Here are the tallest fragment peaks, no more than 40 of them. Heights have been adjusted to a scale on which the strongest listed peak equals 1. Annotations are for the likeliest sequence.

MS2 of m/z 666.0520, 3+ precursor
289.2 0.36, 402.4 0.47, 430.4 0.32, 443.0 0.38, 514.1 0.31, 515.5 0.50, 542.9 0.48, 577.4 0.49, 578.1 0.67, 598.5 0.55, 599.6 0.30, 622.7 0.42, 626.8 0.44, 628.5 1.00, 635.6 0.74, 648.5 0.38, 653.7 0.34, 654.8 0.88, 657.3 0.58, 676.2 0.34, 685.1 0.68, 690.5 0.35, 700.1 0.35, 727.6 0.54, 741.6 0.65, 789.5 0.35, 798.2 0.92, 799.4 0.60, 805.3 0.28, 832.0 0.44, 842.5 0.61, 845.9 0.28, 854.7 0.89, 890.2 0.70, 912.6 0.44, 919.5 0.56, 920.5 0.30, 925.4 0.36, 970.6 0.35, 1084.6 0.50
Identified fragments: 289.2 (y3 +AAK), 402.4 (y4 +L), 515.5 (y5 +L), 628.5 (y6 +L), 727.6 (y7 +V), 842.5 (y8 +D), 970.6 (y9 +Q), 1084.6 (y10 +N), 542.9 (y10(2+)), 700.1 (y13(2+) +SNI), 598.5 (b6), 799.4 (b8 +SN), 912.6 (b9 +I), 514.1 (b10(2+) +N), 578.1 (b11(2+) +Q), 635.6 (b12(2+) +D), 685.1 (b13(2+) +V), 741.6 (b14(2+) +L), 798.2 (b15(2+) +L), 854.7 (b16(2+) +L), 890.2 (b17(2+) +A), 925.4 (b18(2+) +A), 845.9 (b16-H2O(2+) or b16-NH3(2+))
Possible peptides:
#1 ADIKGLSNINQDVLLLAAK | 99%
PTMs: none | Formula: C88H154N24O28 | Calculated mass: 1995.1364 Da | Precursor error: -1.1 ppm | Matched intensity: 64% | Precursor neutral mass: 1995.134 Da | Order not fixed by the main ion series: A1-L6, S7-N8

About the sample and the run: The analysed material came from Magallana gigas. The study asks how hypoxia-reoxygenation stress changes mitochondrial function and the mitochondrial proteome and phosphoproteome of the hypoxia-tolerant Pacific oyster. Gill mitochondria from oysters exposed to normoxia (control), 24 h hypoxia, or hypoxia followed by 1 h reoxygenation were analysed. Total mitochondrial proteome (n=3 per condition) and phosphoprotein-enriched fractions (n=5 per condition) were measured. Experimental condition: material: gill mitochondria. Digestion of the proteins employed trypsin. Tandem mass spectra were obtained by CID. Fragments were measured at unit resolution, so match them within 0.5 m/z.